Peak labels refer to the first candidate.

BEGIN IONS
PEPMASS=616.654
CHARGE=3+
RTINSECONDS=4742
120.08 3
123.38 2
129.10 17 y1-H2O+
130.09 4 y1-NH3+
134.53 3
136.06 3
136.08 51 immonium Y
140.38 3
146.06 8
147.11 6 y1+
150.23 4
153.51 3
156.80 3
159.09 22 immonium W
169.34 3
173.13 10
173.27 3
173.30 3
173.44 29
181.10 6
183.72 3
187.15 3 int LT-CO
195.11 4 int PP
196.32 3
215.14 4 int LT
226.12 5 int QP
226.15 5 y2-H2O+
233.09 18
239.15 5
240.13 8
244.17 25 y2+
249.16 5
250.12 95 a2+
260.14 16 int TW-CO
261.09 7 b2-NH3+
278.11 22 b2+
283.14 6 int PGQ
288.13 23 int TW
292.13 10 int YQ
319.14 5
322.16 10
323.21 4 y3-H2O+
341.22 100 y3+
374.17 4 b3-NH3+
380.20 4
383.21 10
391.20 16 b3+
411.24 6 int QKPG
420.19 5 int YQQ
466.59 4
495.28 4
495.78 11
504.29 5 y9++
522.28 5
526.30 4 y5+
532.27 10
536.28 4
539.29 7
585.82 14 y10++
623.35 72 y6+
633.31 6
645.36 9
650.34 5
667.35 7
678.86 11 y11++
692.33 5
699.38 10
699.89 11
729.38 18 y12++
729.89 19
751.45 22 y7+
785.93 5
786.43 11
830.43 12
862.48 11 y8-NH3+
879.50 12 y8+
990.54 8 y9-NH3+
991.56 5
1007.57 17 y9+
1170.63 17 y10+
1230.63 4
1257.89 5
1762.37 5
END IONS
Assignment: NYLTWYQQKPGQPPK
Probability: 99%
Elemental formula: C87H126N22O23 | Calculated mass: 1846.9366 Da | Cleavages seen: 12 of 14 | Species: Mus musculus | Precursor neutral mass: 1846.940 Da

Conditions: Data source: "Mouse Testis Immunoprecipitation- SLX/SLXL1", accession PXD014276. The sample originates from Mus musculus. Immunoprecipitation of SLX/SLXL1 from mouse testis lysate followed by mass spectrometry. Testes from wild type, Slx knockout, Slxl1 knockout and double knockout males were compared to identify interacting proteins. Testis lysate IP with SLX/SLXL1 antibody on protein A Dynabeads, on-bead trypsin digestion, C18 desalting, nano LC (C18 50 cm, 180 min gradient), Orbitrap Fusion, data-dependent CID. The sample: material: testis lysate; treatment: SLX/SLXL1 antibody immunoprecipitation. Protein cleavage by trypsin. The peptide ions were fragmented by HCD.